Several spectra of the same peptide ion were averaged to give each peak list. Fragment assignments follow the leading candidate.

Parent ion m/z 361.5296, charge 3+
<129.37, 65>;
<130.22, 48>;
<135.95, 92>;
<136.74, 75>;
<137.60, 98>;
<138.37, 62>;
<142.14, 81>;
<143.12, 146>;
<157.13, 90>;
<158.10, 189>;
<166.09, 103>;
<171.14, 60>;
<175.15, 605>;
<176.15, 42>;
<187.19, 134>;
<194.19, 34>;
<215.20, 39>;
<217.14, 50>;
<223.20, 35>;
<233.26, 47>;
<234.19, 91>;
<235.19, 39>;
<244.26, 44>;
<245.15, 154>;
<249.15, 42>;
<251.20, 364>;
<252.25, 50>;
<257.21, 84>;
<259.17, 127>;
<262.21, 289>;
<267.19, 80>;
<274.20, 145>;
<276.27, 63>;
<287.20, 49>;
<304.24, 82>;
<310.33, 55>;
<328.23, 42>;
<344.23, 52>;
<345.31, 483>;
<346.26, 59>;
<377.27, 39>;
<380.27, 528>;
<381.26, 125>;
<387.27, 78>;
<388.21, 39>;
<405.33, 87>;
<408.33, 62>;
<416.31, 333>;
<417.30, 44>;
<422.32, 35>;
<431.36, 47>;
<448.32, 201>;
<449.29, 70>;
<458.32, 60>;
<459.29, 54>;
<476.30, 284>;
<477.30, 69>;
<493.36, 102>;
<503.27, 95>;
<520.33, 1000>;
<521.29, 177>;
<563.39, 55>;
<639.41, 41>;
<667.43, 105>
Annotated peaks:
  175.15 y1 +R
  274.20 y2 +V
  345.31 y3 +A
  416.31 y4 +A
  563.39 y5 +F
  304.24 b2 +RF
  520.33 b4 +TD
  667.43 b5 +F
  157.13 y1-H2O
  158.10 y1-NH3
  257.21 y2-NH3
  328.23 y3-NH3
  287.20 b2-NH3
  387.27 b3-H2O
  276.27 a2
  377.27 a3
  405.33 b3 or b7²⁺
  417.30 y4 isotope
  521.29 b4 isotope
Proposed peptides:
* RFTDFAAVR, almost certain, 99%
Modified residues: none; Molecular formula: C49H75N15O13; Cleavages seen: 6 of 8; Order not fixed by the main ion series: R1-F2, T3-D4

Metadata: The sample under study is from Zea mays. Spectra were acquired by HCD fragmentation. Fragments were measured at unit resolution, so match them within 0.5 m/z.